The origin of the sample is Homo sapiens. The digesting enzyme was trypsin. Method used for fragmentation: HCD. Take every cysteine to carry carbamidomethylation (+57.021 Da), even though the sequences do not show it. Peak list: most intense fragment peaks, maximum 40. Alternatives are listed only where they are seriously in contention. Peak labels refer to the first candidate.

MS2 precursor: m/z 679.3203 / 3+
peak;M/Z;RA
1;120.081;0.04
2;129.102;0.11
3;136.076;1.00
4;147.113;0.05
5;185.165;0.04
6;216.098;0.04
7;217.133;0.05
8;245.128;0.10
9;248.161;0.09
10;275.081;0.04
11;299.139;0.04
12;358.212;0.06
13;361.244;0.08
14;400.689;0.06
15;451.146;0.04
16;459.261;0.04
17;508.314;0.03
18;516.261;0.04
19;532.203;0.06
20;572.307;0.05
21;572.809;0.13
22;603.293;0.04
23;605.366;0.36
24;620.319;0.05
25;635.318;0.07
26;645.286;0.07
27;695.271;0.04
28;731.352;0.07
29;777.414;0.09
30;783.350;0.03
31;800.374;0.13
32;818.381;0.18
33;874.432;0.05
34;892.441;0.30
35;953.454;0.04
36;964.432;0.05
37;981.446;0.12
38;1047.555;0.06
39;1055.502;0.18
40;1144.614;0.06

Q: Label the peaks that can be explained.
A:
  147.113 y1
  248.161 y2
  361.244 y3
  508.314 y4
  605.366 y5
  777.414 y7
  892.441 y8
  1055.502 y9
  516.261 b4
  603.293 b5
  731.352 b6
  818.381 b7
  981.446 b8
  129.102 y1-H2O
  874.432 y8-H2O
  800.374 b7-H2O
  400.689 b7-H2O²⁺
  953.454 a8
  216.098 SQ internal
  217.133 PF-CO internal
  245.128 PF internal
  275.081 CN internal
  358.212 PFI internal
  451.146 YN(+0.98)GD internal
  459.261 PFIT internal
  120.081 F immonium
  136.076 Y immonium

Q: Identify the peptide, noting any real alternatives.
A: KLCNSQSYYN(+0.98)GDPFITK [very high]

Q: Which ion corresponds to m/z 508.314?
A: What appears at m/z 508.314 is y4, namely the last 4 residues (FITK), charge 1+.